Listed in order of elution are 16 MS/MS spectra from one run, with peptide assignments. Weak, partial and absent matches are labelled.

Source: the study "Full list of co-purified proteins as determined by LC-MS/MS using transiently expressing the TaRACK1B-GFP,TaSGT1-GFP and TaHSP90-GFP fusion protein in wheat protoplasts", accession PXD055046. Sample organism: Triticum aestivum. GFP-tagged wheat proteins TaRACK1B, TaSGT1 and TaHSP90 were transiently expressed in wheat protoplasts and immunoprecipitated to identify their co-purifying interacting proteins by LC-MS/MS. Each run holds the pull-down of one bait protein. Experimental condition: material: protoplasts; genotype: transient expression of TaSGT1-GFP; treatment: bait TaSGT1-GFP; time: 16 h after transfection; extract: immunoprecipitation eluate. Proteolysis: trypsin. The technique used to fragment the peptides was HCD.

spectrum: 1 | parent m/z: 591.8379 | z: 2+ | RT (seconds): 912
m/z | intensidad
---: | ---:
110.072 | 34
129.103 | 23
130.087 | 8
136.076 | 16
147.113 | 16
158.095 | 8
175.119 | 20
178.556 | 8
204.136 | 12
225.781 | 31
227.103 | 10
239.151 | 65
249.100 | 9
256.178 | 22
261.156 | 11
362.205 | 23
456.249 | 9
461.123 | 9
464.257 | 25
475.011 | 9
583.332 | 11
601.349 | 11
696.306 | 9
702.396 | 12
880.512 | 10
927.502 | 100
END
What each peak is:
175.119,y1
601.349,y6
702.396,y7
927.502,y9
464.257,y9^2
256.178,b2
880.512,b8
158.095,y1-NH3
239.151,b2-NH3
583.332,parent-NH3^2
Call: VRPQTLGQAGR
Est. probability: 0.90
Alternative assignments: none close
Modifications: none
Calculated monoisotopic mass: 1181.6629 Da

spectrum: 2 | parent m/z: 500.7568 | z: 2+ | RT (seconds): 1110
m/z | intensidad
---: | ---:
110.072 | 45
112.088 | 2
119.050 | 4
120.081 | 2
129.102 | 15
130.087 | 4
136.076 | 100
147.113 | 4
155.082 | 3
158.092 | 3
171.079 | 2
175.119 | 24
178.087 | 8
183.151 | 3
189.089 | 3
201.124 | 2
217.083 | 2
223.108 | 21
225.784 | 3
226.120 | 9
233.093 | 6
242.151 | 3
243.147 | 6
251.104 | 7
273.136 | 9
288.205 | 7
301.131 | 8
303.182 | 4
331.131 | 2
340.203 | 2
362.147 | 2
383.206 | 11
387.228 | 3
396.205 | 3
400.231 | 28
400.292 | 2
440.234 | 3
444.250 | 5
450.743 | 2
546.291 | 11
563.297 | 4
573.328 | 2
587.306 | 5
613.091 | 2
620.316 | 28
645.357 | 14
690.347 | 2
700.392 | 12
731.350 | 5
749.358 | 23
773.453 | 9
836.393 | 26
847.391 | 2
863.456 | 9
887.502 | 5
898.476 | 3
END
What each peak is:
175.119,y1
440.234,y4
587.306,y5
700.392,y6
863.456,y7
301.131,b2
158.092,y1-NH3
396.205,b3-H2O
273.136,a2
110.072,immonium H
112.088,immonium R-NH3
120.081,immonium F
136.076,immonium Y
Call: HYIFAGHR
Est. probability: 0.85
Alternative assignments: none close
Modifications: none
Calculated monoisotopic mass: 999.5039 Da

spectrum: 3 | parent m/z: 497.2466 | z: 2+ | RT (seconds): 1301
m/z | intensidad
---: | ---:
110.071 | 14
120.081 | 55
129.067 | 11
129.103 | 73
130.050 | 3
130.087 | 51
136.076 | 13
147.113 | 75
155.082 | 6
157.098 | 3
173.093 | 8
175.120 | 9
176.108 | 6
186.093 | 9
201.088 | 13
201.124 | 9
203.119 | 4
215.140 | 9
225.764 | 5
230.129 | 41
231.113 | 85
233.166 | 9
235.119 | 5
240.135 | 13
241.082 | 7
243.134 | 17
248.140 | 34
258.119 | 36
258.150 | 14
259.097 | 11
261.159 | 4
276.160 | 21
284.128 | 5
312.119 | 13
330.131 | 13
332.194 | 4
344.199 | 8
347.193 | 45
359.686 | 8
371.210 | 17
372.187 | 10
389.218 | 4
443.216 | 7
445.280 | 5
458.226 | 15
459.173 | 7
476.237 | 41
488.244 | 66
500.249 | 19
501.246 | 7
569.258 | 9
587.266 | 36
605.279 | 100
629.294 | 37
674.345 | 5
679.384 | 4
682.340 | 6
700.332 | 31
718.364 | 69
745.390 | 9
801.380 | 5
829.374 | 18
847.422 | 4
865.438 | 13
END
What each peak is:
147.113,y1
276.160,y2
347.193,y3
476.237,y4
605.279,y5
718.364,y6
359.686,y6^2
865.438,y7
389.218,b3
129.103,y1-H2O
130.087,y1-NH3
458.226,y4-H2O
587.266,y5-H2O
847.422,y7-H2O
371.210,b3-H2O
500.249,b4-H2O
629.294,b5-H2O
700.332,b6-H2O
829.374,b7-H2O
248.140,a2
488.244,parent-H2O^2
173.093,EA-CO internal
201.088,EA internal
215.140,IE-CO internal
233.166,FI-CO internal
243.134,IE internal
261.159,FI internal
312.119,EEA-H2O internal
330.131,EEA internal
443.216,IEEA internal
459.173,EEAE internal
120.081,immonium F
Call: QFIEEAEK
Est. probability: 0.99
Alternative assignments: none close
Modifications: none
Calculated monoisotopic mass: 992.4815 Da

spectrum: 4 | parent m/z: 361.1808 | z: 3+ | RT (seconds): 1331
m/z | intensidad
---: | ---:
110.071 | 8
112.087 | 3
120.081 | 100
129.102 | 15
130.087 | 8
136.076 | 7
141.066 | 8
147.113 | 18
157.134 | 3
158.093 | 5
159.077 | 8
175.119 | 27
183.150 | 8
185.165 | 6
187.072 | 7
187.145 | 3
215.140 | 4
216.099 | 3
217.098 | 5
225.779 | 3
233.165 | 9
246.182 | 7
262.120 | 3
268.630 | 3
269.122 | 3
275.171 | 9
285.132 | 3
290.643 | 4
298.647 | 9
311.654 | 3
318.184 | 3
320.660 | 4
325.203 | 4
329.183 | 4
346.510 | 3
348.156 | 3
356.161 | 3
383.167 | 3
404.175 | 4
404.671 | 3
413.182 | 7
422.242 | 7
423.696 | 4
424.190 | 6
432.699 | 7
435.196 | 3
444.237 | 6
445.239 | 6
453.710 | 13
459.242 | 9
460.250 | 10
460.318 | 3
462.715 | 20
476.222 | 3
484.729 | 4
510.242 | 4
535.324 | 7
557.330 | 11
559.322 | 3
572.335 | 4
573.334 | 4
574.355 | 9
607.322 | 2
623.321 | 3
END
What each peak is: none
Call: unassigned

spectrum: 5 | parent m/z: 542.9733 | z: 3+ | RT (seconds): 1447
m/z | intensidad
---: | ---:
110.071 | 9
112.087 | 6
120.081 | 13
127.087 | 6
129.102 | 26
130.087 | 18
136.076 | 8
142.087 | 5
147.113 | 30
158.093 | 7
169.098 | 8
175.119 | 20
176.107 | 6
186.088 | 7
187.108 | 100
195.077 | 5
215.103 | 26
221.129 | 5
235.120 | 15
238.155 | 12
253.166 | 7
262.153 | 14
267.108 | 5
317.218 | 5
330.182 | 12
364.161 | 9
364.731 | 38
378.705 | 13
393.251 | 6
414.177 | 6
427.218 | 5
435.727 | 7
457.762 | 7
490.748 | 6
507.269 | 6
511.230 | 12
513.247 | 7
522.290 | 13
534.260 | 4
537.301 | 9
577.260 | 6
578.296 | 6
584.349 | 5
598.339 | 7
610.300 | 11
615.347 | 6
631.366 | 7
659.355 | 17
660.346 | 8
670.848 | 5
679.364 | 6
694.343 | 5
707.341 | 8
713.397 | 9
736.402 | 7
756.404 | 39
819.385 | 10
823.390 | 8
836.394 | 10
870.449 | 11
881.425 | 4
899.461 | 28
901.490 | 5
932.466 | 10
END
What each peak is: none
Call: no confident match
Some peaks fit a peptide that may have been co-isolated: DVNPHEFVK [z=2] - y1 147.113, b2 215.103, y3 393.251, y4 522.290, y5 659.355, y6 756.404, y7 870.449

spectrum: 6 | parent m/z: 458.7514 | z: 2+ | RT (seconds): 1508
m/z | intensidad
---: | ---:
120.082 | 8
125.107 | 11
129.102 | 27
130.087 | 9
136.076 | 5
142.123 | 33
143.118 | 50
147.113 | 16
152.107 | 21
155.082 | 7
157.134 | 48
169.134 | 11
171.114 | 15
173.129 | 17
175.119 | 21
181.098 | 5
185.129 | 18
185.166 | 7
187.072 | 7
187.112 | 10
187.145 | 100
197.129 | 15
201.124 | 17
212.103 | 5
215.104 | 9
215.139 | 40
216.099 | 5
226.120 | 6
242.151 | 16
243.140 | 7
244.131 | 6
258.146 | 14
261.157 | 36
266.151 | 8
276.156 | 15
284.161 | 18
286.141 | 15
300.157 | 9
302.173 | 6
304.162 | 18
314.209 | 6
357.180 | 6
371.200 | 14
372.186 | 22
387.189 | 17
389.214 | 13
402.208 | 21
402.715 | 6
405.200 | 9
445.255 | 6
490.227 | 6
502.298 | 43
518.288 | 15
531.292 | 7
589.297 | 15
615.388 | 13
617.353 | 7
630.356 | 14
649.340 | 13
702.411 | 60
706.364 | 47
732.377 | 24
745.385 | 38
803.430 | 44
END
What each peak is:
147.113,y1
276.156,y2
405.200,y3
518.288,y4
617.353,y5
732.377,y6
803.430,y7
402.208,y7^2
185.129,b2
300.157,b3
129.102,y1-H2O
130.087,y1-NH3
258.146,y2-H2O
387.189,y3-H2O
157.134,a2
286.141,ADV internal
Call: LADVIEEK
Est. probability: 0.98
Alternative assignments: none close
Modifications: none
Calculated monoisotopic mass: 915.4913 Da

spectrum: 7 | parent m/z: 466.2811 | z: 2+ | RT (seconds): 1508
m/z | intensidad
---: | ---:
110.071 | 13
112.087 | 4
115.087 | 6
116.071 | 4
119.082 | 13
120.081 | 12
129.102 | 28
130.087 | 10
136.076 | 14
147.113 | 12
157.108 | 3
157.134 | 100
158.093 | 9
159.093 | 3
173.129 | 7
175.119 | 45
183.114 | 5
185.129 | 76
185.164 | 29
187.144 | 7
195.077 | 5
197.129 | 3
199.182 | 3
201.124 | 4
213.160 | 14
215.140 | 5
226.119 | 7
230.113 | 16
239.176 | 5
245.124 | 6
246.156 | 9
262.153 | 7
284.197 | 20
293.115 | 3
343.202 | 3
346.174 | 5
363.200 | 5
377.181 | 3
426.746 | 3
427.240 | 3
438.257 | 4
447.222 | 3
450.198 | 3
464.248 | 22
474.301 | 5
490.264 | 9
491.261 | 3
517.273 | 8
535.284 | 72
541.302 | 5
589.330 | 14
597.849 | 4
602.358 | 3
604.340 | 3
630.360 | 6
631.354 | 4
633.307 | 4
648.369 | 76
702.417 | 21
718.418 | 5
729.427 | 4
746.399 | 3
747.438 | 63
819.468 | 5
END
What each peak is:
175.119,y1
262.153,y2
363.200,y3
464.248,y4
535.284,y5
648.369,y6
747.438,y7
185.129,b2
284.197,b3
157.108,y1-H2O
158.093,y1-NH3
245.124,y2-NH3
346.174,y3-NH3
447.222,y4-NH3
517.273,y5-H2O
630.360,y6-H2O
729.427,y7-H2O
157.134,a2
185.164,IV-CO internal
213.160,IV internal
112.087,immonium R-NH3
Call: AIVLATTSR
Est. probability: 0.99
Alternative assignments: none close
Modifications: none
Calculated monoisotopic mass: 930.5498 Da

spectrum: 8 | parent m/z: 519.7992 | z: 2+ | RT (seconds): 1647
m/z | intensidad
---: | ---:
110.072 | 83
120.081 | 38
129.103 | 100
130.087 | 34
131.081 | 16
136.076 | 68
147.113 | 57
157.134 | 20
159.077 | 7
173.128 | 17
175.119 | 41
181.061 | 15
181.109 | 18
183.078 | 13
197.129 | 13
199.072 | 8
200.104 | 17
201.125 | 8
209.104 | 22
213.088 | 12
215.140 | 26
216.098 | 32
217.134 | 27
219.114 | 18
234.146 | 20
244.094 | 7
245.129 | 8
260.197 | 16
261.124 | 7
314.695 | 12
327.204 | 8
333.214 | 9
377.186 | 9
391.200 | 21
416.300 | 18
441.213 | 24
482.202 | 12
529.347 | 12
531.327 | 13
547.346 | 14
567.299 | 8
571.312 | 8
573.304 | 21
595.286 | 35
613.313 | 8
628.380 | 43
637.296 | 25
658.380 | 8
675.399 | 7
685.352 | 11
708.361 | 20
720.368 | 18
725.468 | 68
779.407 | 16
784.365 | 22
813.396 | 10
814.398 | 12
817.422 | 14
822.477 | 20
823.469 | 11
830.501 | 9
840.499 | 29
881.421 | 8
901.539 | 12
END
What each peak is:
147.113,y1
260.197,y2
830.501,y8
901.539,y9
209.104,b2
482.202,b5
595.286,b6
779.407,b8
129.103,y1-H2O
130.087,y1-NH3
181.109,a2
110.072,immonium H
Call: HADSALLALK
Est. probability: 0.95
Alternative assignments: none close
Modifications: none
Calculated monoisotopic mass: 1037.5869 Da
Looks chimeric with: ALQHYAELPDIKR [z=3] - y1 175.119, y3 416.300, y4 531.327, b5 613.313, y5 628.380, b7 813.396

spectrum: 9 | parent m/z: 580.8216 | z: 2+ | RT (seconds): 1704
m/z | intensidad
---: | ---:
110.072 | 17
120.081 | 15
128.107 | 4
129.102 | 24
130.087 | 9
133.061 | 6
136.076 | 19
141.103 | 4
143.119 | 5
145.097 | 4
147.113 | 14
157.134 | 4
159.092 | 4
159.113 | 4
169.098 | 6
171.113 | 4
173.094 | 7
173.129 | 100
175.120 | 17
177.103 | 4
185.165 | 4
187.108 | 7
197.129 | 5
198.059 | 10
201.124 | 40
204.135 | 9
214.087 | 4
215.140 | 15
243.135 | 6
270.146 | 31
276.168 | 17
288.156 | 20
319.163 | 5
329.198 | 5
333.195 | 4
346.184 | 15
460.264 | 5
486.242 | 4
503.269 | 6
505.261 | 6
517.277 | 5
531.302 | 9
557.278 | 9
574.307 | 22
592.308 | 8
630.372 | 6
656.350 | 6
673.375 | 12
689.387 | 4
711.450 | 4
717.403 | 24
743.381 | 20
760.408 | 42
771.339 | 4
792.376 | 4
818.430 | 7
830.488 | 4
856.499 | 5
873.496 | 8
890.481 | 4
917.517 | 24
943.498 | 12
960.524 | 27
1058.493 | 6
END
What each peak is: none
Call: unassigned

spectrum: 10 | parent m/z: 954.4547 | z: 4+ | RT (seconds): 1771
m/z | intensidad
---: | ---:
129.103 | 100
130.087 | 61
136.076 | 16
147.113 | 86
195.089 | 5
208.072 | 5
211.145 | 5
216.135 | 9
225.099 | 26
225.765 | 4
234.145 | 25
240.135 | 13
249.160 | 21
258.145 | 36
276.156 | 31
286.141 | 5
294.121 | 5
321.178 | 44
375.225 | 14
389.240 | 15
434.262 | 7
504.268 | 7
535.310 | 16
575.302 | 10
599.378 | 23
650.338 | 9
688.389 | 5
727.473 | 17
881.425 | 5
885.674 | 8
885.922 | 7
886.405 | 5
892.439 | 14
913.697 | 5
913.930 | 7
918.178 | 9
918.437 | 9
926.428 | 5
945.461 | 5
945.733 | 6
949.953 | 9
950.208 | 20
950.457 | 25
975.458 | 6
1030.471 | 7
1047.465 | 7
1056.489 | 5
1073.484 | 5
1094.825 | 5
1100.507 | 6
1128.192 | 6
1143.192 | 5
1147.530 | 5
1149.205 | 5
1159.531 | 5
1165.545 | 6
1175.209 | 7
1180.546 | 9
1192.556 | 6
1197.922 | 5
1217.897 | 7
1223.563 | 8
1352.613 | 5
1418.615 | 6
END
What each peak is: none
Call: no reliable match

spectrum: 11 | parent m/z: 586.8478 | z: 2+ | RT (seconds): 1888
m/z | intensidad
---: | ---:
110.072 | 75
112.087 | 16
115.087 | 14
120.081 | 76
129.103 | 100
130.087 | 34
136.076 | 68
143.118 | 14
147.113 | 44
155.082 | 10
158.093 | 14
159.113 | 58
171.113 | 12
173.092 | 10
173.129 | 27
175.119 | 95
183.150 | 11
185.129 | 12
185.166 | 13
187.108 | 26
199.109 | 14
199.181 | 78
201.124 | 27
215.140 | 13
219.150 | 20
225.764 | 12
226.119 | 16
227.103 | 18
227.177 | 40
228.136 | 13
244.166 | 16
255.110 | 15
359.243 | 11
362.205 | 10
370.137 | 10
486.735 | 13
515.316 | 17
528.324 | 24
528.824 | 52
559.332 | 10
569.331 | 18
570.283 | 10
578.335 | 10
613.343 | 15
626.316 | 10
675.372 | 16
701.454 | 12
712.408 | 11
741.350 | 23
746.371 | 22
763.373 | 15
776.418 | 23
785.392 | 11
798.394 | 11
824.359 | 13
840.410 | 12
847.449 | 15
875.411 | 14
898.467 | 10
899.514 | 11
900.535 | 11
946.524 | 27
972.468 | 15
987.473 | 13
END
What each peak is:
147.113,y1
675.372,y7
776.418,y8
847.449,y9
946.524,y10
227.177,b2
129.103,y1-H2O
130.087,y1-NH3
201.124,y2-NH3
199.181,a2
578.335,parent-NH3^2
228.136,GVA internal
Call: LIVATGVAETAK
Est. probability: 0.90
Alternative assignments: none close
Modifications: none
Calculated monoisotopic mass: 1171.6812 Da

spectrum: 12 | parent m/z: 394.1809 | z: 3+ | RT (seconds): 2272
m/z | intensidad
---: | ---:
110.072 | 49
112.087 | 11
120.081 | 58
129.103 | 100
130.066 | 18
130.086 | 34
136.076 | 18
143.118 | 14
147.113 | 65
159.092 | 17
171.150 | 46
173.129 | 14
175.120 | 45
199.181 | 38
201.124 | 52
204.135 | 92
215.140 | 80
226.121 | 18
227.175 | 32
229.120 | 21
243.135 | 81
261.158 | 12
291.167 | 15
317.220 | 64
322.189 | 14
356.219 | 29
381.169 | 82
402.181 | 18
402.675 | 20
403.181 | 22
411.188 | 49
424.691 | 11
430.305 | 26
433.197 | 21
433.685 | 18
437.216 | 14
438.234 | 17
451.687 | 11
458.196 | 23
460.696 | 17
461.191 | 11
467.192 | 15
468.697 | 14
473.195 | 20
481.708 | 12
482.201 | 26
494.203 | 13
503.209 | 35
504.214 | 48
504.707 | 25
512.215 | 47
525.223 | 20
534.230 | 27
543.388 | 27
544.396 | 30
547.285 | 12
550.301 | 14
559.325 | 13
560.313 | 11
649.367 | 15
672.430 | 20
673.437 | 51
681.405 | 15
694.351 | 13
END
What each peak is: none
Call: not identified

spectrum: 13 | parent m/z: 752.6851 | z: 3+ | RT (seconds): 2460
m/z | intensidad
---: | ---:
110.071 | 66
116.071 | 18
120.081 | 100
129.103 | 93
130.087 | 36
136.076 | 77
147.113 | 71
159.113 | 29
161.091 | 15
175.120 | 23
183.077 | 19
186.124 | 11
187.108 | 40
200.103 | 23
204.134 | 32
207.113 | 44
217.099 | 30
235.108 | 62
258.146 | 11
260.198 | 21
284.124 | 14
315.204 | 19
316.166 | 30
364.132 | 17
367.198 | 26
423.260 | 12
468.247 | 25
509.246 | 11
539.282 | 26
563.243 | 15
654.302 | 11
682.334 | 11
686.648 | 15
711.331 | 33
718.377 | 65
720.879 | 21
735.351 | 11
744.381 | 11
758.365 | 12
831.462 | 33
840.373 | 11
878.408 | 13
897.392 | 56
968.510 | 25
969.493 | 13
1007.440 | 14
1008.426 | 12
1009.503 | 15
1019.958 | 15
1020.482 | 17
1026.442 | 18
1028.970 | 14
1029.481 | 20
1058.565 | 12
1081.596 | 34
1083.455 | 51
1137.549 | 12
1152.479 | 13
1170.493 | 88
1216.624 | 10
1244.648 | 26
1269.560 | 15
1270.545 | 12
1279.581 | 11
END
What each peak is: none
Call: no reliable match
Some peaks fit a peptide that may have been co-isolated: FSVSGEGEGDATYGK [z=2] - y1 147.113, y2 204.134, b2 235.108, y3 367.198, y4 468.247, y5 539.282, y7 711.331, y8 840.373, y9 897.392, y10 1026.442, y11 1083.455, y12 1170.493, y13 1269.560

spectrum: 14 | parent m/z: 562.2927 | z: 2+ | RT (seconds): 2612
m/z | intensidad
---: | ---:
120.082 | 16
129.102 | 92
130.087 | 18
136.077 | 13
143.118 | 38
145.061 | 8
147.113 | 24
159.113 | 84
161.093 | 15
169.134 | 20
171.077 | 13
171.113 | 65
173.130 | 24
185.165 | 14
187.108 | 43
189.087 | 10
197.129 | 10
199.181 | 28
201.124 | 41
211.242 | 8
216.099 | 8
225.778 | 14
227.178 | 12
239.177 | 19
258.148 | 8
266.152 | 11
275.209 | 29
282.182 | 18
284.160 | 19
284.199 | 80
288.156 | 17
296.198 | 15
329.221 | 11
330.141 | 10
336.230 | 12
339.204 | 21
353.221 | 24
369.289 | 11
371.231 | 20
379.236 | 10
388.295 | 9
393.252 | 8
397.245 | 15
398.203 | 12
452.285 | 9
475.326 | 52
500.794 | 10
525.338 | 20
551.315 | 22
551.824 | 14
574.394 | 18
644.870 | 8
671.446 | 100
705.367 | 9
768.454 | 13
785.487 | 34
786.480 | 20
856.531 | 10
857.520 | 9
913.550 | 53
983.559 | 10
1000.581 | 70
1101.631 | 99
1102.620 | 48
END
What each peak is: none
Call: unknown

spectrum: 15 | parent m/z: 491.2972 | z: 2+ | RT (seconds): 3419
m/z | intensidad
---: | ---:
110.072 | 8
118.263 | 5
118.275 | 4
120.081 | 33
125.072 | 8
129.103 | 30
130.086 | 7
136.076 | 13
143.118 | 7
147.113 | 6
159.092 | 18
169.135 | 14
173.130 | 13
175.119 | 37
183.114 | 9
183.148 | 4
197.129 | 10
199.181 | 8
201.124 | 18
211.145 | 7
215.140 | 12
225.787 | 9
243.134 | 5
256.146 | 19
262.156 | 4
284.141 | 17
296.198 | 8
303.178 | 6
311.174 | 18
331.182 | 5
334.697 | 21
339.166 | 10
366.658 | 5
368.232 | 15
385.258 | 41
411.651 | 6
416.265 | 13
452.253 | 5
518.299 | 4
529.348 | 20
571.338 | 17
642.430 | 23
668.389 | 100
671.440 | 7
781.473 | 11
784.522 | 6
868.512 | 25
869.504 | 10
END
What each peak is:
175.119,y1
385.258,y3
571.338,y4
668.389,y5
334.697,y5^2
781.473,y6
868.512,y7
201.124,b2
368.232,y3-NH3
183.114,b2-H2O
296.198,b3-H2O
173.130,a2
183.148,LP-CO internal
211.145,LP internal
256.146,PW-CO internal
284.141,PW internal
159.092,immonium W
Call: ISLPWPLR
Est. probability: 0.95
Alternative assignments: none close
Modifications: none
Calculated monoisotopic mass: 980.5807 Da

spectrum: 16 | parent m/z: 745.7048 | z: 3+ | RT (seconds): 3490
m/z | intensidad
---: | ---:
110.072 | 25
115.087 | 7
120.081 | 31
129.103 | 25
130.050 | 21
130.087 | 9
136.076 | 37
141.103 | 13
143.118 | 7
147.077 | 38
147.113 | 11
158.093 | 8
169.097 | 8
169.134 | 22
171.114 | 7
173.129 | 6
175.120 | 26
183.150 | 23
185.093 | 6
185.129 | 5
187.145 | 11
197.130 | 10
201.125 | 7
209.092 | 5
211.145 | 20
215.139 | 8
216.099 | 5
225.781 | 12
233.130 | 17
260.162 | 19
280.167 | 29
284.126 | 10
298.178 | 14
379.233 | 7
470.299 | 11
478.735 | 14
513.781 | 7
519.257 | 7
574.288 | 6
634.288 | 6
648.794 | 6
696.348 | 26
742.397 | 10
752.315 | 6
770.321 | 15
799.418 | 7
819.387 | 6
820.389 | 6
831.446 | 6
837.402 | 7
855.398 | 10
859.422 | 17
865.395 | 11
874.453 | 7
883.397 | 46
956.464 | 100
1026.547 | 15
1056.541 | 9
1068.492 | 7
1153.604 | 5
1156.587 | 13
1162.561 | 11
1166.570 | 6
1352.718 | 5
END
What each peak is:
175.120,y1
696.348,y5
859.422,y6
956.464,y7
478.735,y7^2
1156.587,y9
1352.718,y11
770.321,b7
883.397,b8
158.093,y1-NH3
519.257,y8-H2O^2
752.315,b7-H2O
865.395,b8-H2O
1162.561,b11-H2O
855.398,b16-H2O^2
215.139,a2
143.118,GL-CO internal
169.134,PV-CO internal
171.114,GL internal
173.129,VT-CO internal
183.150,LP-CO internal
185.129,LA internal
197.130,PV internal
201.125,VT internal
211.145,LP internal
280.167,PVT-H2O internal
298.178,PVT internal
110.072,immonium H
120.081,immonium F
136.076,immonium Y
Call: ELAHDM[Oxidation]GLPVTVPYSTWFR
Est. probability: 0.90
Alternative assignments: none close
Modifications: oxidation on M6
Calculated monoisotopic mass: 2234.0830 Da